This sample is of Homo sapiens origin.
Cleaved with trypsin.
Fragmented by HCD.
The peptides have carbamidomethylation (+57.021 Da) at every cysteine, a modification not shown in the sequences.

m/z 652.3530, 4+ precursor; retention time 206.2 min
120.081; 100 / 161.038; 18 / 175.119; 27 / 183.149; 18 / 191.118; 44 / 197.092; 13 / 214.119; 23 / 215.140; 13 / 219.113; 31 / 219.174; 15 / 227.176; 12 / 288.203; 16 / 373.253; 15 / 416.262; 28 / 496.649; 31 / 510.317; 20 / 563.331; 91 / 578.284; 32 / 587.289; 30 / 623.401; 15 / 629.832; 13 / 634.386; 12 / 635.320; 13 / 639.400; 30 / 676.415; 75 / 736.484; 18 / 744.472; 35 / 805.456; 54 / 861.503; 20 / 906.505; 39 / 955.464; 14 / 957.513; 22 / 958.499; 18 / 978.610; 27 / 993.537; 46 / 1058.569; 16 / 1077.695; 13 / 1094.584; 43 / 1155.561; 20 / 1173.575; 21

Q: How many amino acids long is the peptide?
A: The peptide has 23 residues.

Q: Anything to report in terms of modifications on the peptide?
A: None.

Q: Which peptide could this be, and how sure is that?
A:
1. FASTMVHALNTILLTSTELFQLR | 0.99

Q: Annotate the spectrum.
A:
y1	175.119
y2	288.203
y3	416.262
y4	563.331
y5	676.415
y6	805.456
y7	906.505
y8	993.537
y9	1094.584
b2	219.113
b11	1173.575
b11++	587.289
b11-H2O	1155.561
b11-H2O++	578.284
b12-NH3++	635.320
a2	191.118
int. TI	215.140
int. IL	227.176
Imm-F	120.081

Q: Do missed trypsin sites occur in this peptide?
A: No missed sites.

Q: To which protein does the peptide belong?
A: Protein VAC14 homolog (VAC14, Q08AM6), residues 581 to 603.